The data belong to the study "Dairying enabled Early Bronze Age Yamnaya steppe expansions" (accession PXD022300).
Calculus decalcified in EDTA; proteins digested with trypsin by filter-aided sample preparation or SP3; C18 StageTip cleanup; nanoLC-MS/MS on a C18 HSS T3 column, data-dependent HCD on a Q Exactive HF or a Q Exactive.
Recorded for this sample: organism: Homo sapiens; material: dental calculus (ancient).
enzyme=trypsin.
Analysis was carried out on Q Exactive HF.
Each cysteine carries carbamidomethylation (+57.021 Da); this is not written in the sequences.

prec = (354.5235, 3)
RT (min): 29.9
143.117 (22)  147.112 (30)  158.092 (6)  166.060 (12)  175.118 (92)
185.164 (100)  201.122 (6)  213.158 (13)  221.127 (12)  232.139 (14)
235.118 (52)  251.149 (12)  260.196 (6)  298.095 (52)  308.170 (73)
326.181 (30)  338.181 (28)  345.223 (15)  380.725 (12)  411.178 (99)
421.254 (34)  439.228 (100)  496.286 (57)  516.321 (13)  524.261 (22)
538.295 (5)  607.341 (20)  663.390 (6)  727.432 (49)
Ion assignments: {"y1": 175.12, "y2": 338.18, "y3": 439.23, "y4": 538.30, "b2": 298.10, "b3": 411.18, "b4": 524.26, "y1-NH3": 158.09, "internal LV-CO": 185.16, "internal VT": 201.12, "internal LV": 213.16, "internal HL": 251.15}
Proposed peptide: CHLLVTYR - 99%
Monoisotopic mass: 1060.5488 Da
Mass error: -0.1 ppm
Explained intensity: 54%
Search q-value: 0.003
Neutral mass: 1060.549 Da
Order not shown by the fragments: C1-H2